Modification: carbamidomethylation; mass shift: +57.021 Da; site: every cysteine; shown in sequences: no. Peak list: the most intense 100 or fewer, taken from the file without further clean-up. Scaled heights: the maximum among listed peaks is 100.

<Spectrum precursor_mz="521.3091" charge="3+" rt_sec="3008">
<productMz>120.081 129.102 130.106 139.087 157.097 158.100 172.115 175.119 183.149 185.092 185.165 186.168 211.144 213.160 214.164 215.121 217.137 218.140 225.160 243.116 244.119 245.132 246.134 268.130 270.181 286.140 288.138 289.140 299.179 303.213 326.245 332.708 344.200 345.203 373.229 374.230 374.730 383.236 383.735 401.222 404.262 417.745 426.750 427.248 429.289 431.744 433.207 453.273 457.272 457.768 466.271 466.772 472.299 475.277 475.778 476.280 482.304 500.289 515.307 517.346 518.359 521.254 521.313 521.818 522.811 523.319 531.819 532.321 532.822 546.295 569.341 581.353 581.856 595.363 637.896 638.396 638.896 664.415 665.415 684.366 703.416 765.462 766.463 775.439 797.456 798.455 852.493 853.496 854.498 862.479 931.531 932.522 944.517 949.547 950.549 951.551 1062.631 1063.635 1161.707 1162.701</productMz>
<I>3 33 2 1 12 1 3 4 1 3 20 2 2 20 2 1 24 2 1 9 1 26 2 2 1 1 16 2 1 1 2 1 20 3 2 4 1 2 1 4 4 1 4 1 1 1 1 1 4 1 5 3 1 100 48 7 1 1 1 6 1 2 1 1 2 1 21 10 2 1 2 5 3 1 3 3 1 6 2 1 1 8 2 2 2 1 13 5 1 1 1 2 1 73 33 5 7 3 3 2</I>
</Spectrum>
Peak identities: y(1) +R (175.119), y(2) +K (303.213), y(3) +T (404.262), y(4) +L (517.346), y(5) +F (664.415), y(5)²⁺ (332.708), y(6) +T (765.462), y(6)²⁺ (383.236), y(7) +S (852.493), y(7)²⁺ (426.750), y(8) +P (949.547), y(8)²⁺ (475.277), y(9) +I (1062.631), y(9)²⁺ (531.819), y(10) +V (1161.707), y(10)²⁺ (581.353), y(11)²⁺ +L (637.896), y(12)²⁺ +M (703.416), b(2) +GV (157.097), b(3) +M (288.138), b(4) +L (401.222), b(5) +V (500.289), b(8) +IPS (797.456), y(6)-H2O²⁺ (374.230), y(7)-H2O²⁺ (417.745), y(8)-H2O (931.531), y(8)-NH3 (932.522), y(8)-H2O²⁺ (466.271), b(2)-H2O (139.087), b(6)-H2O (595.363), a(2) (129.102), a(4) (373.229), p-H2O³⁺ (515.307), p³⁺ (521.313), int. IP-CO (183.149), int. PS (185.092), int. LV-CO (185.165), int. IP (211.144), int. LV (213.160), int. ML-CO (217.137), int. ML (245.132), int. PST-H2O (268.130), int. PST (286.140), int. LVI (326.245), int. VML (344.200), int. PSTF (433.207), int. PSTFL (546.295), immonium F (120.081), a(2)+i (130.106), b(2)+i (158.100), int. LV-CO+i (186.168), int. LV+i (214.164), int. ML-CO+i (218.140), int. ML+i (246.134), b(3)+i (289.140), int. VML+i (345.203), y(6)-H2O²⁺+i (374.730), y(6)²⁺+i (383.735), y(7)²⁺+i (427.248), y(8)-H2O²⁺+i (466.772), y(8)²⁺+i (475.778), y(8)²⁺+2i (476.280), y(9)²⁺+i (532.321), y(9)²⁺+2i (532.822), y(10)²⁺+i (581.856), y(11)²⁺+i (638.396), y(11)²⁺+2i (638.896), y(5)+i (665.415), y(6)+i (766.463), b(8)+i (798.455), y(7)+i (853.496), y(7)+2i (854.498), y(8)+i (950.549), y(8)+2i (951.551), y(9)+i (1063.635), y(10)+i (1162.701)
Best hit: GVMLVIPSTFLTKR
Estimated confidence: 99%
Lower-ranked matches: none found
PTMs: none; Molecular formula: C72H124N18O18S; Theoretical neutral mass: 1560.9062 Da; Precursor mass error: -0.4 ppm; Bonds covered: 12 of 13

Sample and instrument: The sample: run type: standard. The fragmentation method was HCD. The peptides are synthetic standards.